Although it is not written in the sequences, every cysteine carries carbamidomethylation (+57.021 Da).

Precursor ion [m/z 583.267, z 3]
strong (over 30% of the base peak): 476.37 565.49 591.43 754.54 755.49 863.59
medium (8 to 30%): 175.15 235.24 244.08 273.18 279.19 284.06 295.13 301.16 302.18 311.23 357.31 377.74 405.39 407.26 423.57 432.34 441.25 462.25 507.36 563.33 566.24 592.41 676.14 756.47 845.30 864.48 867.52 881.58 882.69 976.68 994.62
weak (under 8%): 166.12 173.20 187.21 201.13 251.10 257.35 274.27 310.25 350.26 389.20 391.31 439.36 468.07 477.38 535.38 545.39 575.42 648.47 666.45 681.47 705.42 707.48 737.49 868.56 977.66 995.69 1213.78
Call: YHPHGDSSIYDAMVR
How sure: 0.99
Modifications: none
Share of listed intensity explained: 54%
Bonds covered: 10 of 14
Protein match: DNA gyrase subunit A (gyrA, Q9RT53)
Residues: 73-87
Stretches of unproven order: Y1-H2, G5-D6, M13-V14
Peaks accounted for: 175.15 (y(1)), 257.35 (y(2)-NH3), 273.18 (a(2)), 301.16 (b(2)), 377.74 (y(6)²⁺), 405.39 (y(3)), 432.34 (b(8)-H2O²⁺), 441.25 (b(8)²⁺), 476.37 (y(4)), 477.38 (y(4) M+1), 507.36 (a(4)), 535.38 (b(4)), 591.43 (y(5)), 676.14 (y(12)²⁺), 707.48 (b(6)), 737.49 (y(6)-NH3), 754.54 (y(6)), 755.49 (y(6) M+1), 867.52 (y(7)), 868.56 (y(7) M+1), 881.58 (b(8)), 882.69 (b(8) M+1), 994.62 (b(9)), 995.69 (b(9) M+1), 1213.78 (y(11))

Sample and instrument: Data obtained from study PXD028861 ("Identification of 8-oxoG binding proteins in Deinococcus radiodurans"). This one is from Deinococcus radiodurans R1 = ATCC 13939 = DSM 20539. Recorded for this sample: strain: R1 (ATCC 13939); material: whole-cell lysate; genotype: wild type; treatment: 8-oxoG-modified RNA bait; medium: TGY; time: harvested at OD600 0.8; extract: RNA affinity pull-down eluate. Protease for the digest: trypsin. Method used for fragmentation: HCD. The fragment scans are low resolution (about ±0.5 m/z).